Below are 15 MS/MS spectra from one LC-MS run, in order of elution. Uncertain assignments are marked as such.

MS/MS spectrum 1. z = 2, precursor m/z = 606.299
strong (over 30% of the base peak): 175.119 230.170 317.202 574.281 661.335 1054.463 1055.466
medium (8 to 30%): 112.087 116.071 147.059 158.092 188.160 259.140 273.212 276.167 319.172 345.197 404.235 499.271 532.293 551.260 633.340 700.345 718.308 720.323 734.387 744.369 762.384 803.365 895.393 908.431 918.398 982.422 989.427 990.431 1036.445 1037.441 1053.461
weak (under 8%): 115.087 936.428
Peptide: [+229.1629]-SSQETC[+71.0371]TR (fairly high, 90%)
Fragment matches: {"112.087": "imm. R-NH3", "158.092": "y1-NH3+", "175.119": "y1+", "230.170": "intact tag", "259.140": "y2-NH3+", "276.167": "y2+", "317.202": "b1+", "404.235": "b2+", "532.293": "b3+", "551.260": "y4+", "633.340": "a4+", "661.335": "b4+", "734.387": "a5+", "744.369": "b5-H2O+", "762.384": "b5+", "895.393": "y7+", "908.431": "a6+", "936.428": "b6+"}

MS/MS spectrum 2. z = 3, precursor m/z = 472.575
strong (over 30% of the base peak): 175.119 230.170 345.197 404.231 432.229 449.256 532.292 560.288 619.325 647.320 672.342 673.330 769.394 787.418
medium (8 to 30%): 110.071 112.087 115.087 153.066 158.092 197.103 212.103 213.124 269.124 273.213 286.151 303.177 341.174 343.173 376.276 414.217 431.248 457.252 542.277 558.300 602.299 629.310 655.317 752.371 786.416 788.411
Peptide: [TMT6plex]-DSQSPNTAT[Dehydrated]QR (low, 50%) / [TMT6plex]-DSQSPNT[Dehydrated]ATQR (very low, 30%) / something unlisted (very low, 20%)
The peaks do not settle the modification site.
Fragment matches (top candidate): {"112.087": "imm. R-NH3", "158.092": "y1-NH3+", "175.119": "y1+", "212.103": "int PN", "230.170": "intact tag", "286.151": "y2-NH3+", "303.177": "y2+", "345.197": "b1+", "404.231": "a2+", "414.217": "b2-H2O+", "432.229": "b2+", "457.252": "y4+", "532.292": "a3+", "542.277": "b3-H2O+", "558.300": "y5+", "560.288": "b3+", "619.325": "a4+", "629.310": "b4-H2O+", "647.320": "b4+", "655.317": "y6-NH3+", "672.342": "y6+", "752.371": "y7-NH3+", "769.394": "y7+"}

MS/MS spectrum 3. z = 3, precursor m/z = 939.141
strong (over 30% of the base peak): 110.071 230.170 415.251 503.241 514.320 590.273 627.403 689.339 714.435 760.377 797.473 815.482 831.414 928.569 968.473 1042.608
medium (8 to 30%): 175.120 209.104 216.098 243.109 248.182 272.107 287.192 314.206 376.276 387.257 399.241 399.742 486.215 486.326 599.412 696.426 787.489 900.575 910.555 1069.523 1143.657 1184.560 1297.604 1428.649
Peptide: [+229.1629]-GQVLSTINTNQMNNTHAAVSPC[+71.0371]GR with an M+2 precursor (fairly high, 90%)
Fragment matches: {"110.071": "imm. H", "175.120": "y1+", "209.104": "int HA", "216.098": "int NT", "230.170": "intact tag", "243.109": "int NQ", "272.107": "int PC[+71.0371]", "287.192": "b1+", "387.257": "a2+", "415.251": "b2+", "486.215": "y4-NH3+", "486.326": "a3+", "503.241": "y4+", "514.320": "b3+", "590.273": "y5+", "599.412": "a4+", "627.403": "b4+", "689.339": "y6+", "696.426": "b5-H2O+", "714.435": "b5+", "760.377": "y7+", "787.489": "a6+", "797.473": "b6-H2O+", "815.482": "b6+", "831.414": "y8+", "900.575": "a7+", "910.555": "b7-H2O+", "928.569": "b7+", "968.473": "y9+", "1042.608": "b8+", "1069.523": "y10+", "1143.657": "b9+", "1297.604": "y12+", "1428.649": "y13+"}

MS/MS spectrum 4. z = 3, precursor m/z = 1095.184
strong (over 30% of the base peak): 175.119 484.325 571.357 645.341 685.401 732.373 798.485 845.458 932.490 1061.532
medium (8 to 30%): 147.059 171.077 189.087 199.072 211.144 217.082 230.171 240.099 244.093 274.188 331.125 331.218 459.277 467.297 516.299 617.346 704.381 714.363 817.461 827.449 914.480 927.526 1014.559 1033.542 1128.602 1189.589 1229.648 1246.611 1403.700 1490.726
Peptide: [+229.1629]-TQGESISEQGSTDNESC[+71.0371]TNSELNSPLVR with an M+1 precursor (fairly high, 90%)
Fragment matches: {"171.077": "int ST-H2O", "175.119": "y1+", "189.087": "int ST", "199.072": "int ES-H2O", "211.144": "int PL", "217.082": "int ES", "230.171": "intact tag", "244.093": "int NE", "274.188": "y2+", "331.125": "int TDN", "331.218": "b1+", "459.277": "b2+", "467.297": "y4-NH3+", "484.325": "y4+", "516.299": "b3+", "571.357": "y5+", "617.346": "a4+", "645.341": "b4+", "685.401": "y6+", "704.381": "a5+", "714.363": "b5-H2O+", "732.373": "b5+", "798.485": "y7+", "817.461": "a6+", "827.449": "b6-H2O+", "845.458": "b6+", "914.480": "b7-H2O+", "927.526": "y8+", "932.490": "b7+", "1014.559": "y9+", "1033.542": "a8+", "1061.532": "b8+", "1128.602": "y10+", "1189.589": "b9+", "1229.648": "y11+", "1246.611": "b10+", "1403.700": "y12+", "1490.726": "y13+"}

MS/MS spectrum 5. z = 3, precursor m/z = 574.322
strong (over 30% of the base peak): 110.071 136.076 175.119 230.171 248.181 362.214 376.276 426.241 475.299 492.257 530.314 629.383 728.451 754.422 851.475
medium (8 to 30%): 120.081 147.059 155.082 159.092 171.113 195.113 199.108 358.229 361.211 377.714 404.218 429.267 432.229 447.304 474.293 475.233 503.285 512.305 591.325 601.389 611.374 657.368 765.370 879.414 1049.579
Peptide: [+229.1629]-QATVVLNC[+71.0371]VGPYR with an M+1 precursor (fairly high, 90%)
Fragment matches: {"136.076": "imm. Y", "175.119": "y1+", "230.171": "intact tag", "358.229": "b1+", "429.267": "b2+", "475.233": "y4-NH3+", "492.257": "y4+", "512.305": "b3-H2O+", "530.314": "b3+", "591.325": "y5+", "601.389": "a4+", "611.374": "b4-H2O+", "629.383": "b4+", "728.451": "b5+", "765.370": "y6+", "879.414": "y7+"}

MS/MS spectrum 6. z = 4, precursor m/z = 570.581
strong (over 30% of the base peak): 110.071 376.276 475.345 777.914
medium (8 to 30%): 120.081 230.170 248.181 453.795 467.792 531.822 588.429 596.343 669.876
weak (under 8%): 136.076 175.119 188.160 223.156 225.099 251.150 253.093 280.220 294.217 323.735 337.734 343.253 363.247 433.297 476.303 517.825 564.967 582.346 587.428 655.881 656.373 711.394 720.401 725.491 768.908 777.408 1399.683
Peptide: [TMT6plex]-K[TMT6plex]SPYQEFTDHLVK[TMT6plex] (high, 99%)
Fragment matches: {"110.071": "imm. H", "120.081": "imm. F", "136.076": "imm. Y", "223.156": "int HL-CO", "225.099": "int DH-CO", "230.170": "intact tag", "251.150": "int HL", "253.093": "int DH", "294.217": "b1++", "337.734": "b2++", "363.247": "y4++", "376.276": "y1+", "467.792": "b4++", "475.345": "y2+", "531.822": "b5++", "564.967": "y12+++", "587.428": "b1+", "588.429": "y3+", "596.343": "b6++", "669.876": "b7++", "711.394": "b8-H2O++", "720.401": "b8++", "725.491": "y4+", "768.908": "b9-H2O++", "777.914": "b9++"}

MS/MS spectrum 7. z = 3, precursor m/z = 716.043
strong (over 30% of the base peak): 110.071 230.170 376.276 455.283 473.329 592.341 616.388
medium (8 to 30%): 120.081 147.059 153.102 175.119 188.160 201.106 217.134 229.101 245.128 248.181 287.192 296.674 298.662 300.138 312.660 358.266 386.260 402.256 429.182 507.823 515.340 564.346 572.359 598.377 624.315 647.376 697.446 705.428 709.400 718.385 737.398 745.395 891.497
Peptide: [+229.1629]-GVC[+71.0371]HIPM[+15.9949]AEPFC[+71.0371]PK[+229.1629] with an M+1 precursor (low, 60%) / something unlisted (low, 40%)
Fragment matches: {"110.071": "imm. H", "120.081": "imm. F", "230.170": "intact tag", "287.192": "b1+", "358.266": "a2+", "376.276": "y1+", "386.260": "b2+", "473.329": "y2+", "647.376": "y3+", "891.497": "y5+"}

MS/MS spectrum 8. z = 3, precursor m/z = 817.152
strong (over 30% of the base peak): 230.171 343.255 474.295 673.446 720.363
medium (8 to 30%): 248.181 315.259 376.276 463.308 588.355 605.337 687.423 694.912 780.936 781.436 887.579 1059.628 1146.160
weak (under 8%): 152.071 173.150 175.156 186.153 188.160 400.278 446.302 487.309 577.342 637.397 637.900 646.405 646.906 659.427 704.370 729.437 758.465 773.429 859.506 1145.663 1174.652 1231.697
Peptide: [TMT6plex]-LGSTVATGK[TMT6plex]N[Deamidated]GDTLPLSK[TMT6plex] with an M+2 precursor (fairly high, 90%)
Fragment matches: {"230.171": "intact tag", "315.259": "a1+", "343.255": "b1+", "376.276": "y1+", "400.278": "b2+", "463.308": "y2+", "487.309": "b3+", "588.355": "b4+", "637.397": "b9++", "637.900": "b9++ isotope", "659.427": "a5+", "673.446": "y4+", "687.423": "b5+", "694.912": "b10++", "758.465": "b6+", "780.936": "b12++", "781.436": "b12++ isotope", "859.506": "b7+", "887.579": "y6+", "1059.628": "y8+", "1174.652": "y9+"}

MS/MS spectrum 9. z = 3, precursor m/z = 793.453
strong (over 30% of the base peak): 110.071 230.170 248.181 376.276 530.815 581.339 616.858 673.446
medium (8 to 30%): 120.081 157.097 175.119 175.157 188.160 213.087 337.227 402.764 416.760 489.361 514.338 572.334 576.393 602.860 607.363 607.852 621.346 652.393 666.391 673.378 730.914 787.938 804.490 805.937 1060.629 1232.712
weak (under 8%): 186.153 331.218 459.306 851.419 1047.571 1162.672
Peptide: [+229.1629]-K[+229.1629]AC[+71.0371]LDTAVENMPSLK[+229.1629] (fairly high, 90%)
Fragment matches: {"230.170": "intact tag", "337.227": "y4++", "376.276": "y1+", "416.760": "b3++", "489.361": "y2+", "530.815": "b5++", "572.334": "b6-H2O++", "576.393": "y3+", "581.339": "b6++", "607.852": "b7-H2O++", "616.858": "b7++", "666.391": "b8++", "673.446": "y4+", "730.914": "b9++", "787.938": "b10++", "804.490": "y5+", "1047.571": "y7+", "1060.629": "b5+", "1232.712": "b7+"}

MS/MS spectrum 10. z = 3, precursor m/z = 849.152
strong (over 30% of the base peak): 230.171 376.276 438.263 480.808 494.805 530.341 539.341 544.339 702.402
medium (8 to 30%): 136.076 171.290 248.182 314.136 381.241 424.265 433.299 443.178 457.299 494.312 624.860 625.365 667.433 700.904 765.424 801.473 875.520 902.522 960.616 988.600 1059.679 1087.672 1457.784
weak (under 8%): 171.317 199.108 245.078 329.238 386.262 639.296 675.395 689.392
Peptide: [+229.1629]-K[+229.1629]C[+71.0371]NLVPTDEITVYYK[+229.1629] with an M+1 precursor (fairly high, 90%)
Fragment matches: {"136.076": "imm. Y", "199.108": "int PT", "230.171": "intact tag", "245.078": "int DE", "314.136": "int PTD", "376.276": "y1+", "381.241": "b2++", "438.263": "b3++", "443.178": "int PTDE", "494.805": "b4++", "539.341": "y2+", "544.339": "b5++", "700.904": "b8++", "702.402": "y3+", "765.424": "b9++", "801.473": "y4+", "875.520": "b3+", "902.522": "y5+", "988.600": "b4+", "1059.679": "a5+", "1087.672": "b5+", "1457.784": "y10+"}

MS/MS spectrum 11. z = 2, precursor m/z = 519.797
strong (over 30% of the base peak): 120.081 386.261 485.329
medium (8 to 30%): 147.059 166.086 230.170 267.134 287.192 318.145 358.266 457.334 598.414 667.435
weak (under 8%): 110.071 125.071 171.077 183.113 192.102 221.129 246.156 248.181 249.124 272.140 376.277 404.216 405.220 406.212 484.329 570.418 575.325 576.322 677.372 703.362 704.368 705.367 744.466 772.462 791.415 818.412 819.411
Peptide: [+229.1629]-GVVLC[+71.0371]TF (fairly high, 85%) / something unlisted (very low, 15%)
Fragment matches: {"120.081": "imm. F", "166.086": "y1+", "230.170": "intact tag", "249.124": "y2-H2O+", "267.134": "y2+", "287.192": "b1+", "358.266": "a2+", "386.261": "b2+", "457.334": "a3+", "485.329": "b3+", "570.418": "a4+", "598.414": "b4+", "744.466": "a5+", "772.462": "b5+"}

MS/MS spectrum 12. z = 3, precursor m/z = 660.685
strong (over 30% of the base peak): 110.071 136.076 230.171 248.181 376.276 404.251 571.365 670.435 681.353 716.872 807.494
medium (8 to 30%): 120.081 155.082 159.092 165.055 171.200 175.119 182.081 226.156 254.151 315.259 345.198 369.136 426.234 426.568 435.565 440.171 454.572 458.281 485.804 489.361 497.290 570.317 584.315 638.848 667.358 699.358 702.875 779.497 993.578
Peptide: [+229.1629]-DLLVHWC[+71.0371]HGAPGVIY (fairly high, 90%)
Fragment matches: {"110.071": "imm. H", "136.076": "imm. Y", "155.082": "int PG", "159.092": "imm. W", "182.081": "y1+", "230.171": "intact tag", "254.151": "int PGV", "345.198": "b1+", "369.136": "int C[+71.0371]HG", "404.251": "b5++", "440.171": "int C[+71.0371]HGA", "458.281": "b2+", "497.290": "b6++", "571.365": "b3+", "584.315": "b7++", "670.435": "b4+", "681.353": "b9++", "716.872": "b10++", "779.497": "a5+", "807.494": "b5+", "993.578": "b6+"}

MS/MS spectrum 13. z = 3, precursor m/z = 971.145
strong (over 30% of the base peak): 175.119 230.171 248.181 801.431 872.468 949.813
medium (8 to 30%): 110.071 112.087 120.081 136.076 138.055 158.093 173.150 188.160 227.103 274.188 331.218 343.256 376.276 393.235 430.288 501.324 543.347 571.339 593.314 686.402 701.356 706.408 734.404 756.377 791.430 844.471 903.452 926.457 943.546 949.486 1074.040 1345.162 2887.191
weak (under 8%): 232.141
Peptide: [+229.1629]-YAEYFLRPM[+15.9949]LQYVC[+71.0371]DNSPEVR with an M+2 precursor (fairly high, 85%) / something unlisted (very low, 15%)
Fragment matches: {"112.087": "imm. R-NH3", "120.081": "imm. F", "136.076": "imm. Y", "158.093": "y1-NH3+", "175.119": "y1+", "230.171": "intact tag", "274.188": "y2+", "393.235": "b1+", "593.314": "b3+", "701.356": "y6+", "756.377": "b4+", "903.452": "b5+"}

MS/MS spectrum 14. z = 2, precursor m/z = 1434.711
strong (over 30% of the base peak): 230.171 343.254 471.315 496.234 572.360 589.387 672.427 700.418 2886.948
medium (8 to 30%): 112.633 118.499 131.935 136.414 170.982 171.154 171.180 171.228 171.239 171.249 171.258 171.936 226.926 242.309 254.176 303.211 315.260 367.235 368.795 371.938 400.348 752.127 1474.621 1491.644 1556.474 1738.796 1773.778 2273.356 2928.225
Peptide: [+229.1629]-LQTQPPSLPGQPPMYSGTFDC[+71.0371]FR with an M+1 precursor (fairly high, 90%)
Fragment matches: {"230.171": "intact tag", "315.260": "a1+", "343.254": "b1+", "471.315": "b2+", "496.234": "y3+", "572.360": "b3+", "672.427": "a4+", "700.418": "b4+", "1474.621": "y12-NH3+", "1491.644": "y12+", "1773.778": "y15+"}

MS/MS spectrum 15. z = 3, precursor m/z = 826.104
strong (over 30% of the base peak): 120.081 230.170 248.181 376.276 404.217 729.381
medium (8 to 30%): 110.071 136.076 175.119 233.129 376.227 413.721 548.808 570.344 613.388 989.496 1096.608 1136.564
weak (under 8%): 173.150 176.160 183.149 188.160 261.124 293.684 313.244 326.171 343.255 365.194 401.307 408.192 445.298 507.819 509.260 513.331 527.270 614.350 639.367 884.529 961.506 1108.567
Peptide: [+229.1629]-C[+71.0371]PLDPYFIMPDK[+229.1629]C[+47.9847]K[+229.1629] (low, 40%) / something unlisted (low, 60%)
Fragment matches: {"120.081": "imm. F", "136.076": "imm. Y", "230.170": "intact tag", "233.129": "int PY-CO", "261.124": "int PY", "326.171": "int PLD", "376.276": "y1+", "404.217": "b1+", "408.192": "int PYF", "509.260": "y2-H2O+", "527.270": "y2+", "548.808": "y5++", "570.344": "int PDK[+229.1629]", "614.350": "b3+", "729.381": "b4+", "884.529": "y3+", "961.506": "a6+", "989.496": "b6+", "1096.608": "y5+", "1108.567": "a7+", "1136.564": "b7+"}

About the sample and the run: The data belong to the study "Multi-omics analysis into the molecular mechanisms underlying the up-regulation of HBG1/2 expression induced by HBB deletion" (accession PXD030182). This sample is of Homo sapiens origin. Conditions of this sample: strain: HUDEP2; material: cells; mixed conditions: wild type and HBB knockout. Cleavage enzyme: trypsin. The instrument was LTQ Orbitrap, and the fragmentation method was HCD.